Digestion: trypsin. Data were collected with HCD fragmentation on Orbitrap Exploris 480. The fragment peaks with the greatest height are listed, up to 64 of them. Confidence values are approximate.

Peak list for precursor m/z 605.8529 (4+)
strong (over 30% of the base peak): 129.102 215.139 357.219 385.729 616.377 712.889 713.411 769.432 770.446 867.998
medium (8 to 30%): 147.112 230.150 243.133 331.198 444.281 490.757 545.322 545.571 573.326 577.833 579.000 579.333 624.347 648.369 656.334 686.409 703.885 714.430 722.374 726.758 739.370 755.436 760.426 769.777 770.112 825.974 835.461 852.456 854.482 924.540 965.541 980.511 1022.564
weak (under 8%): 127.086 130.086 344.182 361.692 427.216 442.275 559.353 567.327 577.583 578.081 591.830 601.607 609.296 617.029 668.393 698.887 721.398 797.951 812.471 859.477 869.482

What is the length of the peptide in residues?
Length: 23 residues.

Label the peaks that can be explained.
147.112	y1
559.353	y5
616.377	y6
357.219	y7^2
770.446	y8
385.729	y8^2
442.275	y9^2
867.998	y17^2
579.000	y17^3
924.540	y18^2
726.758	y21^3
545.322	y21^4
769.777	y22^3
577.583	y22^4
243.133	b2
344.182	b3
573.326	b5
686.409	b6
648.369	b12^2
712.889	b13^2
769.432	b14^2
825.974	b15^2
129.102	y1-H2O
130.086	y1-NH3
859.477	y17-NH3^2
427.216	b4-H2O
668.393	b6-H2O
703.885	b13-H2O^2
760.426	b14-H2O^2
215.139	a2
230.150	internal TK
331.198	internal TTK
444.281	internal TTKI
567.327	internal PGGKNI
545.571	y21^4+i
577.833	y22^4+i
578.081	y22^4+2i
579.333	y17^3+i
770.112	y22^3+i

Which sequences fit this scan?
IETTKIPADRIGELIGPGGKNIK 99%
Probable co-eluting peptide: RHPSMLIPNLCHGLAR/3 at m/z 605.66, with b5 609.296, b6 722.374, b7 835.461, y9 980.511